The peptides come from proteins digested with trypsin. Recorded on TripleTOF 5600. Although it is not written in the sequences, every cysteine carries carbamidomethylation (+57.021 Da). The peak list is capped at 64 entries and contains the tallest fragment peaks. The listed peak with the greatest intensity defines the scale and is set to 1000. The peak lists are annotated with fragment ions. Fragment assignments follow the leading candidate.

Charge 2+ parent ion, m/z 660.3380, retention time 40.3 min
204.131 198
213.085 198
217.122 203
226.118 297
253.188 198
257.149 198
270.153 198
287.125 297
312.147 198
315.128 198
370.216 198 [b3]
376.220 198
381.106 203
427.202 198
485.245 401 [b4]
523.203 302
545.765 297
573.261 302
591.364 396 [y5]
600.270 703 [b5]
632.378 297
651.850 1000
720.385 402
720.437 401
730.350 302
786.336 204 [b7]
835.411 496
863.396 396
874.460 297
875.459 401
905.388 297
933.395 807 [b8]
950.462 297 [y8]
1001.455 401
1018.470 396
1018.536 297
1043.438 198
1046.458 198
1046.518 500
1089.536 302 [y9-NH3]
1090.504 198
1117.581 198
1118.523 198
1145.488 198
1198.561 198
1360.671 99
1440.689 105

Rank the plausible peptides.
NVRDDEGFIVR (firm)

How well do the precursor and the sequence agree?
Theoretical m/z 660.3388; mass error -1.1 ppm.

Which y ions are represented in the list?
y5 and y8.

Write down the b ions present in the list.
b3, b4, b5, b7 and b8.

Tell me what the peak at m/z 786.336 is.
m/z 786.336 represents b7, namely the first 7 residues (NVRDDEG), charge 1+.